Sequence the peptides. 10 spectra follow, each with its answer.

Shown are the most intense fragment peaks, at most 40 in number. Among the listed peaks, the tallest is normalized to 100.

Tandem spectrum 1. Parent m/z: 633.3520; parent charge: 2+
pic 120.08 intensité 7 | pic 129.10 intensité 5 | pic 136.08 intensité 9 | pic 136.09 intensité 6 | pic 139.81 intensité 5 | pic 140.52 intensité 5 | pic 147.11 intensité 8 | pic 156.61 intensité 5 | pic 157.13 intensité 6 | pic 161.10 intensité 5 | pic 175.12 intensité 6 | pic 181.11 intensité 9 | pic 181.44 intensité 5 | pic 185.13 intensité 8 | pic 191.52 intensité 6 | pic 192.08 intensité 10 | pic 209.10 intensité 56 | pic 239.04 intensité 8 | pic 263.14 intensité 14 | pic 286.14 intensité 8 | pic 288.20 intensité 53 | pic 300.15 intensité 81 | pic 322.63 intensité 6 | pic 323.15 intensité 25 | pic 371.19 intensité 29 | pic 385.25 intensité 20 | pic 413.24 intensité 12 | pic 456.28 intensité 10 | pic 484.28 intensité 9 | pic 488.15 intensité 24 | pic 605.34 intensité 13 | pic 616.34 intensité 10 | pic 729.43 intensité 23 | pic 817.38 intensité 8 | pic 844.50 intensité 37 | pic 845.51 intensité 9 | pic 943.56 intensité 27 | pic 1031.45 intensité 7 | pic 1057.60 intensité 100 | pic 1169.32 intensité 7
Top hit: AHNVNTLLDLR
Certainty: 99%
Molecular formula: C54H92N18O17
Bond coverage: 5 of 10
Order not shown by the fragments: A1-H2, N5-D9
Ion assignments: 1057.60 y9 | 209.10 b2 | 288.20 y2 | 844.50 y7 | 943.56 y8 | 323.15 b3 | 181.11 a2 | 175.12 y1

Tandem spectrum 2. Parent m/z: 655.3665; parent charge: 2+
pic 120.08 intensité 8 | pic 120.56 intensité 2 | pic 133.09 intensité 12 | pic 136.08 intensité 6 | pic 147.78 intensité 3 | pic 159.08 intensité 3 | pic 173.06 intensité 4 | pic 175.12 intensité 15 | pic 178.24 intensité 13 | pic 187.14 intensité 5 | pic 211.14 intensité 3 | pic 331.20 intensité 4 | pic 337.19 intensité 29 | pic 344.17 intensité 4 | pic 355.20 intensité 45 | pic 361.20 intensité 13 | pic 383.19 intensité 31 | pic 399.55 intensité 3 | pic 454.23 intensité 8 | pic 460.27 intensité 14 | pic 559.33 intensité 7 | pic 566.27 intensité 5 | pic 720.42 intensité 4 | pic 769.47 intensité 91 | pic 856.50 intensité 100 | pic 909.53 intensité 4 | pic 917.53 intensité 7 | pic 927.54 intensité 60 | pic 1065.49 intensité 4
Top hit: (-17.03)-QGTIASPIVVWR
Certainty: 99%
Molecular formula: C61H96N16O16
Bond coverage: 7 of 11
Order not shown by the fragments: Q1-I4, P7-I8
Ion assignments: 856.50 y7 | 769.47 y6 | 927.54 y8 | 355.20 a4 | 383.19 b4 | 175.12 y1 | 460.27 y3 | 361.20 y2 | 454.23 b5 | 559.33 y4 | 909.53 y8-H2O | 344.17 y2-NH3 | 211.14 internal-PI | 159.08 internal-GT

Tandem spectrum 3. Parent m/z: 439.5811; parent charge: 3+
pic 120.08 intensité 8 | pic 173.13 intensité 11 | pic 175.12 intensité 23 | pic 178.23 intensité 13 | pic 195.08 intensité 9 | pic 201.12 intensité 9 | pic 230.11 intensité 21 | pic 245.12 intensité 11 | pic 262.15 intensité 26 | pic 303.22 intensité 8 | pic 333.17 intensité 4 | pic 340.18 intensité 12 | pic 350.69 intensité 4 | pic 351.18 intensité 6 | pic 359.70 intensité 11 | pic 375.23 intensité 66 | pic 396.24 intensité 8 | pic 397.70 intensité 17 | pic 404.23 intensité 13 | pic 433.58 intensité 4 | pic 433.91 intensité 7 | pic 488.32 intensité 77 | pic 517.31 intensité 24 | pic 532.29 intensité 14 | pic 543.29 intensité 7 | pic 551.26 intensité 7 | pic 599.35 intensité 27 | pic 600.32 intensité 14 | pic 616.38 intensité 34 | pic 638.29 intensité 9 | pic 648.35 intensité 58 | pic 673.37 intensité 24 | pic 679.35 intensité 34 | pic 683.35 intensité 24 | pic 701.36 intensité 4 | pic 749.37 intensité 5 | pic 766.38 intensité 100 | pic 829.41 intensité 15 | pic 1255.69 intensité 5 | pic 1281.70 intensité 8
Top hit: RKEEGTQLLSR
Certainty: 99%
Molecular formula: C54H97N19O19
Bond coverage: 6 of 10
Order not shown by the fragments: R1-E4, G5-T6
Ion assignments: 488.32 y4 | 375.23 y3 | 616.38 y5 | 599.35 y5-NH3 | 262.15 y2 | 683.35 b6-H2O | 673.37 a6 | 175.12 y1 | 230.11 internal-TQ | 829.41 b7 | 173.13 internal-LS-CO | 245.12 y2-NH3 | 201.12 internal-LS | 396.24 b3-H2O | 543.29 b4 | 433.91 p-NH3^3 | 351.18 b6^2 | 701.36 b6 | 433.58 p-H2O^3

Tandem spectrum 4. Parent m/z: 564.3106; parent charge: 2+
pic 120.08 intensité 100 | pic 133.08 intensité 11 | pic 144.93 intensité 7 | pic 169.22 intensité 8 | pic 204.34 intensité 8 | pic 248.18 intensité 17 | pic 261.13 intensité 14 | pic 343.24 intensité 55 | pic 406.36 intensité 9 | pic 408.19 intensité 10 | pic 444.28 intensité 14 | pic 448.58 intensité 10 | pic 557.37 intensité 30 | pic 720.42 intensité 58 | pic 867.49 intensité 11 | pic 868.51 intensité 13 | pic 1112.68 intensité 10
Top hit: (+42.01)-AFFYLTPVK
Certainty: 99%
Molecular formula: C58H82N10O13
Bond coverage: 5 of 8
From protein: DNA primase large subunit-like (LOC113493431, A0A7E5VFZ5)
Order not shown by the fragments: A1-F2, P7-K9
Ion assignments: 120.08 immonium F | 720.42 y6 | 343.24 y3 | 557.37 y5 | 261.13 b2 | 444.28 y4 | 867.49 y7 | 408.19 b3

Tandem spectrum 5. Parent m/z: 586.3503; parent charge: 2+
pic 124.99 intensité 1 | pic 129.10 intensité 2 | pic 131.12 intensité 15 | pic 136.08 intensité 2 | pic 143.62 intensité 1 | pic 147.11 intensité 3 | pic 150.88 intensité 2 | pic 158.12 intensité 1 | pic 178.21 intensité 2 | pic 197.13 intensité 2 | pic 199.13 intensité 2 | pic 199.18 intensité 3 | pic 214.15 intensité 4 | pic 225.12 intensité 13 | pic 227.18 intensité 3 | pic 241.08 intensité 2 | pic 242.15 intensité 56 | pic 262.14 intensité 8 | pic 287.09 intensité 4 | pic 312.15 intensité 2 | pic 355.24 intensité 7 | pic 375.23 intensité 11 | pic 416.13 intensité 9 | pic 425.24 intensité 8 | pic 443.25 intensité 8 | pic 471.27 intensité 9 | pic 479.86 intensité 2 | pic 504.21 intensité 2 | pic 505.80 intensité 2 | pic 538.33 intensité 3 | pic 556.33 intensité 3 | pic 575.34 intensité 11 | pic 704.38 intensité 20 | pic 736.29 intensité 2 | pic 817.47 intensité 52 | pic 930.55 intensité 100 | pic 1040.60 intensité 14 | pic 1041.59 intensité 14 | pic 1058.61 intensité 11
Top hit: IQILESILDK
Certainty: 99%
Molecular formula: C53H94N12O17
Bond coverage: 8 of 9
From protein: Uncharacterized protein LOC113496305 (LOC113496305, A0A7E5VSC8)
Order not shown by the fragments: S6-I7
Ion assignments: 930.55 y8 | 242.15 b2 | 817.47 y7 | 704.38 y6 | 1041.59 y9-NH3 | 1040.60 y9-H2O | 225.12 b2-NH3 | 575.34 y5 | 375.23 y3 | 1058.61 y9 | 262.14 y2 | 443.25 internal-ILES | 355.24 b3 | 214.15 a2 | 199.18 internal-IL-CO | 147.11 y1 | 227.18 internal-IL | 129.10 y1-H2O

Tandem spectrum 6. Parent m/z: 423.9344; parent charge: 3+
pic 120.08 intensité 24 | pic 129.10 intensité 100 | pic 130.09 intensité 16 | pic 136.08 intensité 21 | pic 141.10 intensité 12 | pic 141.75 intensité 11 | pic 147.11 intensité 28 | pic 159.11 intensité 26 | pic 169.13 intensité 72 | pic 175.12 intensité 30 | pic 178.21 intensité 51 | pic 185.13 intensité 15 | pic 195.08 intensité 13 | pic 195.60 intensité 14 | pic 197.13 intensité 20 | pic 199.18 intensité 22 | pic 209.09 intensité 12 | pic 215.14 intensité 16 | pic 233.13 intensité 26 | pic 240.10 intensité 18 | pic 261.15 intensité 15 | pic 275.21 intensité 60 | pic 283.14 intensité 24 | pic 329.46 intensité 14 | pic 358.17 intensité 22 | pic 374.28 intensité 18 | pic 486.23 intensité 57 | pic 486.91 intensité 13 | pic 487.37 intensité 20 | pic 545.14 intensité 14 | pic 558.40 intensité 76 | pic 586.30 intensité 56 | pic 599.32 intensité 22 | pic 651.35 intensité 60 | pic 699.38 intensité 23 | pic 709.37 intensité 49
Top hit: TQQQLLAIVKK
Certainty: 99%
Molecular formula: C57H104N16O16
Bond coverage: 8 of 10
From protein: S-adenosylmethionine synthase (LOC113500928, A0A7E5WAK9)
Order not shown by the fragments: T1-Q3
Ion assignments: 129.10 y1-H2O | 558.40 y5 | 275.21 y2 | 486.23 b4 | 147.11 y1 | 599.32 b5 | 358.17 b3 | 487.37 y4 | 374.28 y3 | 130.09 y1-NH3

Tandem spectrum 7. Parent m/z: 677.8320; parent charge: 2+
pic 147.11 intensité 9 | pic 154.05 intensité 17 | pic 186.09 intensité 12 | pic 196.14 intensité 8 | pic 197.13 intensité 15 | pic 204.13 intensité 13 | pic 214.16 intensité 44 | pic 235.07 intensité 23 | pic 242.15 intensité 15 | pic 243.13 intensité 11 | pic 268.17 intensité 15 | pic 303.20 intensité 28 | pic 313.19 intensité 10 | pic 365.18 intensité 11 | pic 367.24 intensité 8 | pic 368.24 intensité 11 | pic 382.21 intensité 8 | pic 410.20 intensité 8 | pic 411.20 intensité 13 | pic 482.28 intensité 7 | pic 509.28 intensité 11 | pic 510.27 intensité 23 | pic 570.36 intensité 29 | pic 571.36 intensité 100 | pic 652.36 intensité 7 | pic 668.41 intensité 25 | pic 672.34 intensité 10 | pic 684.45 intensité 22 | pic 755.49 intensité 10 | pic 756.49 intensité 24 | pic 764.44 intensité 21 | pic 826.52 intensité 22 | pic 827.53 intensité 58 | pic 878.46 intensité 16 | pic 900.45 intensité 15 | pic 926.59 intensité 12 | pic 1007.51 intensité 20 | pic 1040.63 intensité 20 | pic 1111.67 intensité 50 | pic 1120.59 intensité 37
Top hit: SM(+15.99)LENFDEIIK
Certainty: 90%
Molecular formula: C59H95N13O21S
Bond coverage: 4 of 10
From protein: Mediator of RNA polymerase II transcription subunit 22 (LOC113492514, A0A7E5VC29)
Order not shown by the fragments: S1-M2, N5-I10
Ion assignments: 1120.59 y9 | 235.07 b2 | 1007.51 y8 | 878.46 y7 | 147.11 y1

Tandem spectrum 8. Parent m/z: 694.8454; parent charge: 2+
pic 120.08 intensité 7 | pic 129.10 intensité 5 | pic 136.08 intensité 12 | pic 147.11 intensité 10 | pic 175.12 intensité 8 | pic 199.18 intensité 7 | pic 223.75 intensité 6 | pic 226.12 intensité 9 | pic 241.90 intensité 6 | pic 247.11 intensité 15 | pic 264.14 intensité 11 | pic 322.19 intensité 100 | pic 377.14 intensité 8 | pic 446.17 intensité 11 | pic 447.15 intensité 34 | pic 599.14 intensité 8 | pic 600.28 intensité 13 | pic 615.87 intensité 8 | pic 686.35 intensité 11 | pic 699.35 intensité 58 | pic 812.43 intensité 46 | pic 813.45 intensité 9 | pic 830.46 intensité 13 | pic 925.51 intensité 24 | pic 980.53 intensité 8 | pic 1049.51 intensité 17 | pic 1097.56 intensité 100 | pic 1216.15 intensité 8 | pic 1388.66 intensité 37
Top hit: QYGDLIVYDFR
Certainty: 99%
Molecular formula: C65H93N15O19
Bond coverage: 7 of 10
From protein: Hexosyltransferase (LOC113494415, A0A7E5VJS7)
Order not shown by the fragments: Q1-Y2, G3-D4, Y8-D9
Ion assignments: 322.19 y2 | 1097.56 y9 | 699.35 y5 | 812.43 y6 | 447.15 b4-NH3 | 925.51 y7 | 1049.51 b9-H2O | 600.28 y4 | 136.08 immonium Y | 446.17 b4-H2O | 264.14 a2 | 686.35 p-NH3^2 | 175.12 y1 | 120.08 immonium F

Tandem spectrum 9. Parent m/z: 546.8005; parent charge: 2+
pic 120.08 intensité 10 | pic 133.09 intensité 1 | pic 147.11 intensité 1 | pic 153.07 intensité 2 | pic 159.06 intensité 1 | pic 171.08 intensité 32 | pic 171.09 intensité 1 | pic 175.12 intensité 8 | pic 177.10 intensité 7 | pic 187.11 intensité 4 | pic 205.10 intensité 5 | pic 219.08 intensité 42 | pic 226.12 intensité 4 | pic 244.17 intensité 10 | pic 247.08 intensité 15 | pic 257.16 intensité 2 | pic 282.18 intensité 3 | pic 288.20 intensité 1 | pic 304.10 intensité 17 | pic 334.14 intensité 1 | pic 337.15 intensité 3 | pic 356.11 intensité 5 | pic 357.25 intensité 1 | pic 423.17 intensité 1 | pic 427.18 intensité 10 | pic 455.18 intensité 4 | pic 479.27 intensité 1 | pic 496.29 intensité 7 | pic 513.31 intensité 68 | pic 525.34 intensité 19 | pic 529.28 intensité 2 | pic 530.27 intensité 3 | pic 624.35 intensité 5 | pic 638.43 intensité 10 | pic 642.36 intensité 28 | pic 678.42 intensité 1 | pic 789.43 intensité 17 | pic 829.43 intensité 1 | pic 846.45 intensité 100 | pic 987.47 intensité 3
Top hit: (-17.03)-QEDVLPALPK
Certainty: 90%
Molecular formula: C50H81N11O16
Bond coverage: 6 of 9
From protein: CDK-activating kinase assembly factor MAT1 (LOC113499156, A0A7E5W3V7)
Order not shown by the fragments: Q1-D3, P6-A7
Ion assignments: 525.34 y5 | 244.17 y2 | 427.18 a4 | 638.43 y6 | 356.11 b3 | 455.18 b4 | 147.11 y1 | 357.25 y3

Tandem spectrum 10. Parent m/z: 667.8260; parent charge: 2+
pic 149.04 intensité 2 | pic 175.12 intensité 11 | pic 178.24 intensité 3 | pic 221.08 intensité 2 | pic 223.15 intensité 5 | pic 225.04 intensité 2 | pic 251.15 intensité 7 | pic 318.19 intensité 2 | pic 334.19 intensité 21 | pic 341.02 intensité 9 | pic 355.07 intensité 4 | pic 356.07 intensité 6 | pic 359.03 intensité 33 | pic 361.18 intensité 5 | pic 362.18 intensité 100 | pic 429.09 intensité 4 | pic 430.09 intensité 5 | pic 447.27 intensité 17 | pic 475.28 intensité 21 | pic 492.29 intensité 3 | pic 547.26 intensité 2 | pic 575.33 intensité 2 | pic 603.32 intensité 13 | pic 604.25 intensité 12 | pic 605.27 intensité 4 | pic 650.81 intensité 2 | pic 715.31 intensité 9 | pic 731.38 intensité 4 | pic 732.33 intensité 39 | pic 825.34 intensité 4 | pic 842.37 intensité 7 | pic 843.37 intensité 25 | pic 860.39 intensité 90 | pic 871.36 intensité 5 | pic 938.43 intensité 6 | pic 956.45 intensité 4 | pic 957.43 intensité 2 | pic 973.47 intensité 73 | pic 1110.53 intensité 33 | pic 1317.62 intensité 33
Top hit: (-17.03)-QLHLQQENGER
Certainty: 99%
Molecular formula: C55H87N19O20
Bond coverage: 7 of 10
From protein: Methylosome subunit pICln-like (LOC113505175, A0A7E5WTS1)
Order not shown by the fragments: Q1-L2, E7-N8, G9-E10
Ion assignments: 362.18 b3 | 860.39 y7 | 973.47 y8 | 732.33 y6 | 1110.53 y9 | 843.37 y7-NH3 | 334.19 a3 | 603.32 b5 | 175.12 y1 | 715.31 y6-NH3 | 251.15 internal-LH | 842.37 y7-H2O | 361.18 y3 | 223.15 internal-LH-CO | 731.38 b6 | 492.29 internal-LHLQ | 547.26 y9-NH3^2

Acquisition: The study covers Spodoptera frugiperda and Trichoplusia ni. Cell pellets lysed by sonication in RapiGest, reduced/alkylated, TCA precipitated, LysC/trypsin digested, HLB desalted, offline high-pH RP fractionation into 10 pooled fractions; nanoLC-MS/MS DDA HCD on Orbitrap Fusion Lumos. Proteins were digested with trypsin. Where isotope peaks gave a fragment's charge, it was converted to its singly charged m/z.